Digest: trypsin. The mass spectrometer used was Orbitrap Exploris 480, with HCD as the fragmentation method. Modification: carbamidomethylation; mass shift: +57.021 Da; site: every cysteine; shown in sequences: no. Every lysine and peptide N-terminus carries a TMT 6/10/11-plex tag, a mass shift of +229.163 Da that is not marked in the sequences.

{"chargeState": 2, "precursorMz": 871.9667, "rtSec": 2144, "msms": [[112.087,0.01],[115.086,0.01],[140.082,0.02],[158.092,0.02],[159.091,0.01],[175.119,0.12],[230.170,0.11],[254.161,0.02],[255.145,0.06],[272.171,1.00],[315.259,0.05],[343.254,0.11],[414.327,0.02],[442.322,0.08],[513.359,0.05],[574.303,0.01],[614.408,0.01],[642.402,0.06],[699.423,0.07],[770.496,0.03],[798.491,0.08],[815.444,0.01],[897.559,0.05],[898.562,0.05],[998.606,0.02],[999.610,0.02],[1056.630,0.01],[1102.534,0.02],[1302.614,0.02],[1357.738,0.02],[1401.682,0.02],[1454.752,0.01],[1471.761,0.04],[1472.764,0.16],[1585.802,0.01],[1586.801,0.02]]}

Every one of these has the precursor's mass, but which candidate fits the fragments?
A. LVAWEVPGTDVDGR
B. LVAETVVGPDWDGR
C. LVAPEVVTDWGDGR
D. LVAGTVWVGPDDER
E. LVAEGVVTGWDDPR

LVAEGVVTGWDDPR, choice E.

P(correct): 99%
Assignments:
y1: 175.12
y2: 272.17
b1: 343.25
b2: 442.32
b3: 513.36
b4: 642.40
b5: 699.42
b6: 798.49
b7: 897.56
b8: 998.61
b12: 1471.76
y1-NH3: 158.09
y2-H2O: 254.16
y2-NH3: 255.15
a1: 315.26
a2: 414.33
a4: 614.41
a6: 770.50
imm(R-NH3): 112.09
imm(W): 159.09
cleaved tag: 230.17
b7 isotope: 898.56
b8 isotope: 999.61